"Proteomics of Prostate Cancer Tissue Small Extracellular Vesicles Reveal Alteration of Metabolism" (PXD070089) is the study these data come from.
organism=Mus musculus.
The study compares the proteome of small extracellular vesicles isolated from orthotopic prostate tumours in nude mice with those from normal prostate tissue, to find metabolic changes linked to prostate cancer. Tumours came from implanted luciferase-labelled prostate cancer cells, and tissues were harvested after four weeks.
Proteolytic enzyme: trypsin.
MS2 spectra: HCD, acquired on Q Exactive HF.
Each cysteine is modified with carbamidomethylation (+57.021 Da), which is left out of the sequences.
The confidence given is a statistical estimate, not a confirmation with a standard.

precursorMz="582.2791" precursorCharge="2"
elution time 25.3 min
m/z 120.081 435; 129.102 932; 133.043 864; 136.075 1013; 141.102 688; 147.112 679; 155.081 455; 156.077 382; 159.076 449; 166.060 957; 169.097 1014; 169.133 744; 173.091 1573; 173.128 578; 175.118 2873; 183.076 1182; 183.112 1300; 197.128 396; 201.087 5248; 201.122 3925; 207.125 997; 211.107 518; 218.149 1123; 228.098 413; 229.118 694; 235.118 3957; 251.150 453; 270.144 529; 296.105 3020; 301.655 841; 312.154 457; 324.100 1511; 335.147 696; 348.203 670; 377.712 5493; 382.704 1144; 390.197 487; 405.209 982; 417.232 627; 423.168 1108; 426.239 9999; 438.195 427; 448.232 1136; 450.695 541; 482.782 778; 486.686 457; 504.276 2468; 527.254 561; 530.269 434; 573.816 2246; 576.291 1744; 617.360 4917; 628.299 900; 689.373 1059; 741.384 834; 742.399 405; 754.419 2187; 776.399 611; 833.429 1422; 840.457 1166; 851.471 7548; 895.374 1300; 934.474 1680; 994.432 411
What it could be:
1. CYVITHGDAK, high, 99%
PTMs: only the fixed ones | Elemental formula: C50H78N14O16S | Calculated monoisotopic mass: 1162.5441 Da | Mass error: -0.4 ppm | Matched intensity: 19% | Bond coverage: 7 of 9 | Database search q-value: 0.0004 | Termini: one end was not made by the enzyme | Residues whose order the peaks leave open: C1-Y2, G7-D8
Identified fragments: 129.102 y1-H2O, 133.043 a1, 136.075 imm Y, 147.112 y1, 201.122 y2-NH3, 218.149 y2, 296.105 a2, 324.100 b2, 390.197 y4, 423.168 b3, 527.254 y5, 628.299 y6, 741.384 y7, 840.457 y8